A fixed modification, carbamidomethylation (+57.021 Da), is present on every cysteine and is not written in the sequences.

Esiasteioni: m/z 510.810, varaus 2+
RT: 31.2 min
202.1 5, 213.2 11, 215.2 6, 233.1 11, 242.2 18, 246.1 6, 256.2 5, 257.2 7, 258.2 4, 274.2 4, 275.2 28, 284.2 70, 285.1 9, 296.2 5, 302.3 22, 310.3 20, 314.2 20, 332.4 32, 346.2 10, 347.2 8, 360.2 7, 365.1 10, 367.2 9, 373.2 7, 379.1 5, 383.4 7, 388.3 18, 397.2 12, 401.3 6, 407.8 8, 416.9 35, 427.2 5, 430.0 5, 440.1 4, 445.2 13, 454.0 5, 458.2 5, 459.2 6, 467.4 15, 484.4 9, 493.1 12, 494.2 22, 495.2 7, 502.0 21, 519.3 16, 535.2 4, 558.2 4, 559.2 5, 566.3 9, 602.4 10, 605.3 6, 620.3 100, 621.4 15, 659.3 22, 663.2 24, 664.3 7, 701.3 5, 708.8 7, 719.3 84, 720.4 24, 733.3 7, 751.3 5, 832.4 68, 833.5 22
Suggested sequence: STLVTMLKK (99%)
Modified residues: none
Formula: C45H85N11O13S
Calculated monoisotopic mass: 1019.6049 Da
Matched intensity: 56%
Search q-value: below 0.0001
Neutral mass: 1019.605 Da
Order not shown by the fragments: none
Peak labels:
y2-H2O	257.2
a3	274.2
y2	275.2
b3-H2O	284.2
b3	302.3
y6++	360.2
y3	388.3
b4	401.3
y7++	416.9
y8++	467.4
y4	519.3
y5-H2O	602.4
a6	605.3
y5	620.3
y5 iso1	621.4
y6	719.3
y6 iso1	720.4
y7	832.4
y7 iso1	833.5

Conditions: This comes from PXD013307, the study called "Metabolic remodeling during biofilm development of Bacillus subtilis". Sample: Bacillus subtilis subsp. subtilis NCIB 3610 = ATCC 6051 = DSM 10. Conditions of this sample: strain: NCIB 3610; material: pellicle biofilm cells; time: 32 h. Digest: trypsin. Fragmentation was carried out by HCD. Fragment tolerance: 0.5 m/z.